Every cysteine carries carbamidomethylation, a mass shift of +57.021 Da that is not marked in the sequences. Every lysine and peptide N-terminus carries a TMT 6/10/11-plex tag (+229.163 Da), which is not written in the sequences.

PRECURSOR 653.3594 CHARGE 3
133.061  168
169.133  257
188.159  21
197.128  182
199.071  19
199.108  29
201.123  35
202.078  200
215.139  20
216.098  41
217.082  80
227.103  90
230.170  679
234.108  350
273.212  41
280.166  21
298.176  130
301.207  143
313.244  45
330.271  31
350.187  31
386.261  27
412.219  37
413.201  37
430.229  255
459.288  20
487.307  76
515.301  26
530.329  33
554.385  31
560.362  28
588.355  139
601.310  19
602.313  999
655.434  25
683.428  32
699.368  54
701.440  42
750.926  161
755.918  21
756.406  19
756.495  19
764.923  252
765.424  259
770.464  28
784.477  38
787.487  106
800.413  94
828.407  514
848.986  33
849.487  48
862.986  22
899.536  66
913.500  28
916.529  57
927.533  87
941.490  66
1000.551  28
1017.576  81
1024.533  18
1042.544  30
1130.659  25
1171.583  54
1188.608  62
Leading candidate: AWDPELTEKPVTN [0.99]
Modifications: only the fixed ones
Molecular formula: C83[13C]8H142N18[15N]2O27
Theoretical neutral mass: 1957.0562 Da
Precursor mass error: +0.1 ppm
Cleavages seen: 10 of 12
Specificity: one end was not made by the enzyme
Order not fixed by the main ion series: W2-D3, P10-V11
Fragment matches:
mz,ion
133.061,y1
234.108,y2
430.229,y4
787.487,y5
916.529,y6
1017.576,y7
1130.659,y8
301.207,b1
602.313,b3
699.368,b4
828.407,b5
941.490,b6
1042.544,b7
1171.583,b8
764.923,b9++
862.986,b11++
913.500,b12++
216.098,y2-H2O
217.082,y2-NH3
412.219,y4-H2O
413.201,y4-NH3
770.464,y5-NH3
1000.551,y7-NH3
1024.533,b7-H2O
755.918,b9-H2O++
756.406,b9-NH3++
273.212,a1
459.288,a2
800.413,a5
169.133,int. PV-CO
197.128,int. PV
199.108,int. PE-CO
201.123,int. VT
215.139,int. LT
227.103,int. PE
280.166,int. PVT-H2O
298.176,int. PVT
487.307,int. EK
554.385,int. KPV
588.355,int. TEK
655.434,int. KPVT
683.428,int. EKPV
701.440,int. LTEK
927.533,int. PELTEK
230.170,cleaved tag
765.424,b9++ M+1

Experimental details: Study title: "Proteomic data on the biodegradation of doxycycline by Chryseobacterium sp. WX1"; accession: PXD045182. Sample origin: Chryseobacterium sp. P567. Recorded for this sample: strain: WX1; material: cells; time: 24 h; medium: doxycycline degradation medium. The enzyme used for digestion was trypsin. The instrument was Orbitrap Exploris 480, and the fragmentation method was HCD.